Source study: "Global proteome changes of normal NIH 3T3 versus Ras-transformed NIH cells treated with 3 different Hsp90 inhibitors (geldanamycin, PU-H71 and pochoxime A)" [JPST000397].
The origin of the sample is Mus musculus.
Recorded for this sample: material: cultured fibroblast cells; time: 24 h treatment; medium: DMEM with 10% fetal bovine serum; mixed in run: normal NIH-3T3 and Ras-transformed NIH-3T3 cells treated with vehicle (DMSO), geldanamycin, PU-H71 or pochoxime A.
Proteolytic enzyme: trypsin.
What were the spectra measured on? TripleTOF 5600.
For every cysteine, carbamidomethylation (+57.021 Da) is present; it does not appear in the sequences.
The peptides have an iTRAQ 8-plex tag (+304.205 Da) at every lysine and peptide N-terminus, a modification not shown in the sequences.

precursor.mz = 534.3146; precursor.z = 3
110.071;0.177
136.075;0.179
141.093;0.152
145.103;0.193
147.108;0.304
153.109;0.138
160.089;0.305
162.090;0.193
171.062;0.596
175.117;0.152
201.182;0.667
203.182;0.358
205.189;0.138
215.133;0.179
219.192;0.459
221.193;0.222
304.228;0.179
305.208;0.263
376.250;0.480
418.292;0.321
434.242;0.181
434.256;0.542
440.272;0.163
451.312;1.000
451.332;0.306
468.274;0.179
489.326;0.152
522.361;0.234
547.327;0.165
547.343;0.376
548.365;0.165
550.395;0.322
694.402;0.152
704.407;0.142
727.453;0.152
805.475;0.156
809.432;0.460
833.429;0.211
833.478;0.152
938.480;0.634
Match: ELFDELVK
Posterior probability: 99%
Molecular formula: C60[13C]14H121N15[15N]2O21
Theoretical neutral mass: 1599.9333 Da
Error: -7.1 ppm
Explained intensity: 30%
Backbone bonds with an ion: 7 of 7
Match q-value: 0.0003
Protein: Adenosine kinase (Adk, P55264)
Protein positions: 63-70
Protein's organism: Mus musculus
Order taken from the database: none
Fragment annotation: b1 = 434.256, y1 = 451.312, b2 = 547.343, y2 = 550.395, b3 = 694.402, b4 = 809.432, b5 = 938.480